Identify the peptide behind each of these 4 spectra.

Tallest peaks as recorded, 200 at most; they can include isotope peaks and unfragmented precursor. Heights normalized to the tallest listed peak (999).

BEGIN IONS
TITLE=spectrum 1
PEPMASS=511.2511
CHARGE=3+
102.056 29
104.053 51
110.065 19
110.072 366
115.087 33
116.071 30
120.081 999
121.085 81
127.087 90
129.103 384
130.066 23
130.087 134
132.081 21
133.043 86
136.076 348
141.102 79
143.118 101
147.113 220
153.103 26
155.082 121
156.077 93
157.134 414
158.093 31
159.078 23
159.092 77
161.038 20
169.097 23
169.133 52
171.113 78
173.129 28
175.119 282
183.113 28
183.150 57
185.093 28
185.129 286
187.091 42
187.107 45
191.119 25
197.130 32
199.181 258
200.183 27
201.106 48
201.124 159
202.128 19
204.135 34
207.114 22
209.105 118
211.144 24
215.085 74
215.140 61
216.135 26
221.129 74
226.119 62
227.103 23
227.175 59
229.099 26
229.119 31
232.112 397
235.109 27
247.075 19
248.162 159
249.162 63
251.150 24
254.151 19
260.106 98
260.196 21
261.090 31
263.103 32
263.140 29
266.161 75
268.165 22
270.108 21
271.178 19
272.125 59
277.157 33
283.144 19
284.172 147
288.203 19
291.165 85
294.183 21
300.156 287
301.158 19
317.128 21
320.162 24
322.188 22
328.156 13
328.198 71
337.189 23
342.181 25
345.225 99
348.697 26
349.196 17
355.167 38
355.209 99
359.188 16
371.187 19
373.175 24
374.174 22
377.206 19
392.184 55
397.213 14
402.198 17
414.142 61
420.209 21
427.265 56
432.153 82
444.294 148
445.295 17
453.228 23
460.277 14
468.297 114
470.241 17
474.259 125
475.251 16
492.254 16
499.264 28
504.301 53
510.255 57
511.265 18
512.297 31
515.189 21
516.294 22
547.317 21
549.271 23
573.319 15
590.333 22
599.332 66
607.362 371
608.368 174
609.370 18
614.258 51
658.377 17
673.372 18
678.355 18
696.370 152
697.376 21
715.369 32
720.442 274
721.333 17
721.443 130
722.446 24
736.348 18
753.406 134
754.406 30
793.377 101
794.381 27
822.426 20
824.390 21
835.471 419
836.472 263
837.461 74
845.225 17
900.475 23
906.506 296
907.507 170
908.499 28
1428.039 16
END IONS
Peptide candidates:
1. C[Carbamidomethyl]VGDVTFGPMLAHK (prob. 99%)
Intensity explained: 31%
Backbone bonds with an ion: 11 of 13
Peak labels: [(147.113, "y1"), (284.172, "y2"), (355.209, "y3"), (468.297, "y4"), (599.332, "y5"), (348.697, "y6²⁺"), (753.406, "y7"), (377.206, "y7²⁺"), (900.475, "y8"), (260.106, "b2"), (317.128, "b3"), (432.153, "b4"), (129.103, "y1-H2O"), (130.087, "y1-NH3"), (266.161, "y2-H2O"), (414.142, "b4-H2O"), (614.258, "b6-H2O"), (133.043, "a1"), (232.112, "a2"), (272.125, "internal VGD"), (322.188, "internal LAH"), (453.228, "internal MLAH"), (104.053, "imm. M"), (110.072, "imm. H"), (120.081, "imm. F"), (121.085, "imm. F 13C"), (349.196, "y6²⁺ 13C"), (754.406, "y7 13C")]

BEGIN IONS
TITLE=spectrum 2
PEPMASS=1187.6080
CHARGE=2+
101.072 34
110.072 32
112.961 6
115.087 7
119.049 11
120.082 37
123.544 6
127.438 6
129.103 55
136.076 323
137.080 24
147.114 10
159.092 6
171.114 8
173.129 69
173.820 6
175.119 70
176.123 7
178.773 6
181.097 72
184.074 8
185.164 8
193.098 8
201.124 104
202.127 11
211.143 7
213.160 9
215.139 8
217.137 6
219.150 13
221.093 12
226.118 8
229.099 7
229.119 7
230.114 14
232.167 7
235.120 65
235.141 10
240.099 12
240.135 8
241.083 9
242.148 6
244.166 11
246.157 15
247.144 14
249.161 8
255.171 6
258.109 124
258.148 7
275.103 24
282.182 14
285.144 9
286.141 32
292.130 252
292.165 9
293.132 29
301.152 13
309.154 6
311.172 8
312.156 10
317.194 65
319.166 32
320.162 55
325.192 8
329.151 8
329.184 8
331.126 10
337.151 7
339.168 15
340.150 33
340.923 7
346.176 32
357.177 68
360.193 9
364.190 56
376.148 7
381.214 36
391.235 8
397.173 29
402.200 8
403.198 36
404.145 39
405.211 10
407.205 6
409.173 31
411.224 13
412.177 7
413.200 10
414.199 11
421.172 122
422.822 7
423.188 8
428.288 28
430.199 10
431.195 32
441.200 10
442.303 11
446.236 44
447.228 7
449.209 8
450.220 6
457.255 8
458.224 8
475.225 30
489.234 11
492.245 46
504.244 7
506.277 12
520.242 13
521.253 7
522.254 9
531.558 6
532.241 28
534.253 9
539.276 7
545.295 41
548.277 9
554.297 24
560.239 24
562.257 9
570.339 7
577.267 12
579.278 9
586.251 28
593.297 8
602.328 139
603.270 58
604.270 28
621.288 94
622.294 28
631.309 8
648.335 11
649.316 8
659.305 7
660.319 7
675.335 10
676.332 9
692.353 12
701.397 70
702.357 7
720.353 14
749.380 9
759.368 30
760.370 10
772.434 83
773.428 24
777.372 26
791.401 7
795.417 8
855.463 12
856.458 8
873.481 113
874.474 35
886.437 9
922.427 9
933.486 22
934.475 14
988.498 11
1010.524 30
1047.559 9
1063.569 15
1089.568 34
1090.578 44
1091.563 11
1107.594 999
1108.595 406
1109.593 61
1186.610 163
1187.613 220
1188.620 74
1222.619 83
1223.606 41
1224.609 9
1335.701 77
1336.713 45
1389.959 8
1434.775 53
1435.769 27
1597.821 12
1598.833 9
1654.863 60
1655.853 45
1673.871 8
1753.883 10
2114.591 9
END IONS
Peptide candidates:
1. SLYQEVGYVLDPHTAVGVEAAR (prob. 99%)
Intensity explained: 74%
Backbone bonds with an ion: 19 of 21
Peak labels: [(175.119, "y1"), (246.157, "y2"), (317.194, "y3"), (446.236, "y4"), (602.328, "y6"), (701.397, "y7"), (772.434, "y8"), (873.481, "y9"), (1010.524, "y10"), (1107.594, "y11"), (554.297, "y11²⁺"), (1222.619, "y12"), (1335.701, "y13"), (1434.775, "y14"), (1597.821, "y15"), (1654.863, "y16"), (201.124, "b2"), (364.190, "b3"), (492.245, "b4"), (621.288, "b5"), (720.353, "b6"), (777.372, "b7"), (855.463, "y9-H2O"), (1089.568, "y11-H2O"), (1090.578, "y11-NH3"), (933.486, "y18-NH3²⁺"), (346.176, "b3-H2O"), (475.225, "b4-NH3"), (603.270, "b5-H2O"), (702.357, "b6-H2O"), (759.368, "b7-H2O"), (922.427, "b8-H2O"), (1091.563, "b21-H2O²⁺"), (173.129, "a2"), (593.297, "a5"), (749.380, "a7"), (1187.613, "precursor²⁺"), (171.114, "internal AV"), (185.164, "internal VL-CO"), (193.098, "internal GY-CO"), (213.160, "internal VL"), (221.093, "internal GY"), (229.119, "internal EV"), (230.114, "internal QE-CO"), (235.120, "internal PH"), (240.099, "internal QE-H2O"), (258.109, "internal QE"), (286.141, "internal EVG"), (292.130, "internal YQ"), (320.162, "internal VGY"), (329.184, "internal TAVG"), (339.168, "internal QEV-H2O"), (357.177, "internal QEV"), (405.211, "internal LYQ"), (407.205, "internal PHTA"), (414.199, "internal QEVG"), (421.172, "internal YQE"), (520.242, "internal YQEV"), (534.253, "internal LYQE"), (101.072, "imm. Q"), (110.072, "imm. H"), (136.076, "imm. Y"), (137.080, "imm. Y 13C"), (176.123, "y1 13C"), (202.127, "b2 13C"), (293.132, "internal YQ 13C"), (604.270, "b5-H2O 13C"), (622.294, "b5 13C"), (760.370, "b7-H2O 13C"), (1108.595, "y11 13C"), (1109.593, "y11 13C2"), (1336.713, "y13 13C"), (1435.769, "y14 13C"), (1598.833, "y15 13C"), (1655.853, "y16 13C")]

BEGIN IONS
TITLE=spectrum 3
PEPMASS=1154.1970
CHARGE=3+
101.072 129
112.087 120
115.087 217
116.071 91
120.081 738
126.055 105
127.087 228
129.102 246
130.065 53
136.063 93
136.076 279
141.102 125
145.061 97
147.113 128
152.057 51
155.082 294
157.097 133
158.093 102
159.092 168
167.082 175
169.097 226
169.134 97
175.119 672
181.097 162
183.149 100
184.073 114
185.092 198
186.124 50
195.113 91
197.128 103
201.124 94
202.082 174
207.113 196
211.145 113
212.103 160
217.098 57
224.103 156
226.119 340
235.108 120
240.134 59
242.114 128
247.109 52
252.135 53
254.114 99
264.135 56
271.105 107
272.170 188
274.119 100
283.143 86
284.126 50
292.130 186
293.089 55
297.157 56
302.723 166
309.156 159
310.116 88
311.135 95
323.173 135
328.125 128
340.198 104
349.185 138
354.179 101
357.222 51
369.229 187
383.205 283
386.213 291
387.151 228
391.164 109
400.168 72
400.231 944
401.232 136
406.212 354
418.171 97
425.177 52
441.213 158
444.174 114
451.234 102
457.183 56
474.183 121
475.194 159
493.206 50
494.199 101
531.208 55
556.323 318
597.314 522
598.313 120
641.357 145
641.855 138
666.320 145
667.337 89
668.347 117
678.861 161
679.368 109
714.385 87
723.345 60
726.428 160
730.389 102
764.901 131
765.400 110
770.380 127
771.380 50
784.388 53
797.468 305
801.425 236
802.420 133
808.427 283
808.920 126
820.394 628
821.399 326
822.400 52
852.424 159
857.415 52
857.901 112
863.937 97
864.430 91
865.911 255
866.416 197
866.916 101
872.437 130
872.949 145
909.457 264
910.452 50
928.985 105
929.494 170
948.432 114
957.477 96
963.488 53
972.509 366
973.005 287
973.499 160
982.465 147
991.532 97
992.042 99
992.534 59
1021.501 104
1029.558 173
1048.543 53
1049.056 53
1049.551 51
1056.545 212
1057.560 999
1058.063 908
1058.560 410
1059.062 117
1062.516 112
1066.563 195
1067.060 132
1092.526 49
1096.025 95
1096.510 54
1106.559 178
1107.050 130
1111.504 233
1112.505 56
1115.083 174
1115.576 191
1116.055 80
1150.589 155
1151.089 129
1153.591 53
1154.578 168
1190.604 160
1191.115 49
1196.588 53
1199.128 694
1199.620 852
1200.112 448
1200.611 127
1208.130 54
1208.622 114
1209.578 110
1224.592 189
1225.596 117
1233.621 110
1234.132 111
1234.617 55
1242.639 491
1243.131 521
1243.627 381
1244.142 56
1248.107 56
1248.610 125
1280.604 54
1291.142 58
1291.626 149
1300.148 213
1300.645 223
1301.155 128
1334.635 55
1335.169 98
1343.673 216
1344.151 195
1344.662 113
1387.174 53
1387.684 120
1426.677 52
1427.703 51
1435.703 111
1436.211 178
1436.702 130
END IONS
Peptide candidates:
1. FSGGSGPSSDSPADGLSLQSTAGNRYS[Phospho]AGLGVPQR (prob. 95%)
Intensity explained: 58%
Backbone bonds with an ion: 13 of 34
Peak labels: [(175.119, "y1"), (400.231, "y3"), (556.323, "y5"), (726.428, "y7"), (797.468, "y8"), (857.415, "y16²⁺"), (1021.501, "y19²⁺"), (1106.559, "y21²⁺"), (1248.107, "y24²⁺"), (1291.626, "y25²⁺"), (235.108, "b2"), (292.130, "b3"), (493.206, "b6"), (158.093, "y1-NH3"), (383.205, "y3-NH3"), (1029.558, "y10-H3PO4"), (678.861, "y13-H3PO4²⁺"), (714.385, "y14-H3PO4²⁺"), (764.901, "y15-H3PO4²⁺"), (808.427, "y16-H3PO4²⁺"), (928.985, "y18-H3PO4²⁺"), (972.509, "y19-H3PO4²⁺"), (1057.560, "y21-H3PO4²⁺"), (1115.083, "y22-H3PO4²⁺"), (1150.589, "y23-H3PO4²⁺"), (1199.128, "y24-H3PO4²⁺"), (1242.639, "y25-H3PO4²⁺"), (1300.148, "y26-H3PO4²⁺"), (1343.673, "y27-H3PO4²⁺"), (1387.174, "y28-H3PO4²⁺"), (1435.703, "y29-H3PO4²⁺"), (217.098, "b2-H2O"), (274.119, "b3-H2O"), (418.171, "b5-H2O"), (475.194, "b6-H2O"), (207.113, "a2"), (264.135, "a3"), (127.087, "internal GP-CO"), (129.102, "internal GV-CO"), (141.102, "internal PA-CO"), (145.061, "internal SG"), (155.082, "internal GP"), (157.097, "internal GV"), (167.082, "internal PS-H2O"), (169.097, "internal PA"), (169.134, "internal VP-CO"), (184.073, "internal SGG-H2O"), (185.092, "internal PS"), (197.128, "internal VP"), (201.124, "internal LS"), (202.082, "internal SGG"), (224.103, "internal SGP-H2O"), (226.119, "internal PQ"), (242.114, "internal SGP"), (284.126, "internal PAD"), (387.151, "internal PSSD"), (474.183, "internal PSSDS"), (101.072, "imm. Q"), (112.087, "imm. R-NH3"), (120.081, "imm. F"), (136.076, "imm. Y"), (401.232, "y3 13C"), (679.368, "y13-H3PO4²⁺ 13C"), (765.400, "y15-H3PO4²⁺ 13C"), (929.494, "y18-H3PO4²⁺ 13C"), (973.005, "y19-H3PO4²⁺ 13C"), (973.499, "y19-H3PO4²⁺ 13C2"), (1058.063, "y21-H3PO4²⁺ 13C"), (1058.560, "y21-H3PO4²⁺ 13C2"), (1059.062, "y21-H3PO4²⁺ 13C3"), (1115.576, "y22-H3PO4²⁺ 13C"), (1151.089, "y23-H3PO4²⁺ 13C"), (1199.620, "y24-H3PO4²⁺ 13C"), (1200.112, "y24-H3PO4²⁺ 13C2"), (1200.611, "y24-H3PO4²⁺ 13C3"), (1243.131, "y25-H3PO4²⁺ 13C"), (1243.627, "y25-H3PO4²⁺ 13C2"), (1248.610, "y24²⁺ 13C"), (1300.645, "y26-H3PO4²⁺ 13C"), (1301.155, "y26-H3PO4²⁺ 13C2"), (1387.684, "y28-H3PO4²⁺ 13C"), (1436.211, "y29-H3PO4²⁺ 13C"), (1436.702, "y29-H3PO4²⁺ 13C2")]

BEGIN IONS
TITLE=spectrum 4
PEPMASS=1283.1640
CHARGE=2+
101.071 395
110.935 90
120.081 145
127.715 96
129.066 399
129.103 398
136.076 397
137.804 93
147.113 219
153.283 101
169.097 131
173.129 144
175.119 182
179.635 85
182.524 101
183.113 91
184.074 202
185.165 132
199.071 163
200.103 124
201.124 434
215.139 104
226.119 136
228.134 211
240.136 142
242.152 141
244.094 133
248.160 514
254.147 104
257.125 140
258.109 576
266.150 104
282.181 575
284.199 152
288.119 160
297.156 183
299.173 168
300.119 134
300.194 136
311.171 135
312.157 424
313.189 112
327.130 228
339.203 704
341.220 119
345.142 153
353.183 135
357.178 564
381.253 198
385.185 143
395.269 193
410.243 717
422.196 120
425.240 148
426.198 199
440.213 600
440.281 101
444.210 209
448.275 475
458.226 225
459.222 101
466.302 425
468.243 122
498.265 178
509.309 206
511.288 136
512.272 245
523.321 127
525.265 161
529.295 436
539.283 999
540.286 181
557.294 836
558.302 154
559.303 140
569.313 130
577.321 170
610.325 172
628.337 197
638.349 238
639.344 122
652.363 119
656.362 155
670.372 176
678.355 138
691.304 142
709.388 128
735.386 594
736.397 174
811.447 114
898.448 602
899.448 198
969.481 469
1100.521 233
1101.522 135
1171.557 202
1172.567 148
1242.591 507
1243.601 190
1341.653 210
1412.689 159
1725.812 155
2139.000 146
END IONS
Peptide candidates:
1. VGAESIVLAGGAQAVAAMAYGTESITK (prob. 99%)
Intensity explained: 49%
Backbone bonds with an ion: 19 of 26
Peak labels: [(147.113, "y1"), (248.160, "y2"), (448.275, "y4"), (577.321, "y5"), (678.355, "y6"), (735.386, "y7"), (898.448, "y8"), (969.481, "y9"), (1100.521, "y10"), (1171.557, "y11"), (1242.591, "y12"), (1341.653, "y13"), (1412.689, "y14"), (1725.812, "y18"), (228.134, "b3"), (357.178, "b4"), (444.210, "b5"), (557.294, "b6"), (656.362, "b7"), (426.198, "b5-H2O"), (539.283, "b6-H2O"), (638.349, "b7-H2O"), (129.103, "a2"), (529.295, "a6"), (257.125, "internal GAQ"), (258.109, "internal GAE"), (288.119, "internal AES"), (299.173, "internal QAV"), (341.220, "internal VLAG"), (345.142, "internal GAES"), (101.071, "imm. Q"), (136.076, "imm. Y"), (540.286, "b6-H2O 13C"), (558.302, "b6 13C"), (899.448, "y8 13C"), (1101.522, "y10 13C"), (1172.567, "y11 13C"), (1243.601, "y12 13C")]

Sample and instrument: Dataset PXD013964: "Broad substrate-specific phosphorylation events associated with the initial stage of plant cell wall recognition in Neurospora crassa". This one is from Neurospora crassa. The digestion used trypsin. Which instrument? Q Exactive.